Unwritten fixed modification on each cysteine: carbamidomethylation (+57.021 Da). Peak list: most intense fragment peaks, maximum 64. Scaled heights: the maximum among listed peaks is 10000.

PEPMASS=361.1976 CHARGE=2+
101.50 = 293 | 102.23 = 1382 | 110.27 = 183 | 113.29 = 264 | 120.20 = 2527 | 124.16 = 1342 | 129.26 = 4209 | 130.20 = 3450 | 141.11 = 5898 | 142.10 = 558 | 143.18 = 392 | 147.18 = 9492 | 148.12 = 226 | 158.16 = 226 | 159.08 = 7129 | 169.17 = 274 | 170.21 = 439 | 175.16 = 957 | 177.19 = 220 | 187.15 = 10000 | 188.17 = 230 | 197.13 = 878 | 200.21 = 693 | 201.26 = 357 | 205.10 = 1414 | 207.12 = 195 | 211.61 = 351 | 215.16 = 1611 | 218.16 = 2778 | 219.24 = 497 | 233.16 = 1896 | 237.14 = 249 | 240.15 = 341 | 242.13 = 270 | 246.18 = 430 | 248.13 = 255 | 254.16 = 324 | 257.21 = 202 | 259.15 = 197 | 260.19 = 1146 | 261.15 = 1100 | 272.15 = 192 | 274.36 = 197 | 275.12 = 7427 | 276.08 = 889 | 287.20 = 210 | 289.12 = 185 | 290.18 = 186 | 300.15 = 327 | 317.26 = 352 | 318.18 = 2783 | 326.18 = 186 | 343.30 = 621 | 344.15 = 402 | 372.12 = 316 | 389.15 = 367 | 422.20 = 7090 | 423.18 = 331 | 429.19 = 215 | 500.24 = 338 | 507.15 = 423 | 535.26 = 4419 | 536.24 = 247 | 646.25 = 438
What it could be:
  GELFGAK (very strong, 99%)
Modifications: none | Molecular formula: C33H52N8O10 | Monoisotopic mass: 720.3806 Da | Precursor error: +0.0 ppm | Intensity explained: 58% | Bonds covered: 5 of 6 | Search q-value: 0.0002
Assignments: 147.18: y1, 218.16: y2, 275.12: y3, 422.20: y4, 535.26: y5, 187.15: b2, 300.15: b3, 200.21: y2-H2O, 257.21: y3-H2O, 646.25: y6-H2O, 429.19: b4-H2O, 159.08: a2, 272.15: a3, 120.20: F immonium, 423.18: y4+i, 536.24: y5+i

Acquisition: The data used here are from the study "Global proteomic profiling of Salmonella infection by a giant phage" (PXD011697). In terms of species, the sample is from Salmonella phage SPN3US. Sample details: material: cells; medium: M9CA medium with glucose. Proteolysis was carried out with trypsin. Mass spectrometer: Orbitrap Fusion Lumos. Expect fragment mass errors of up to 0.5 m/z.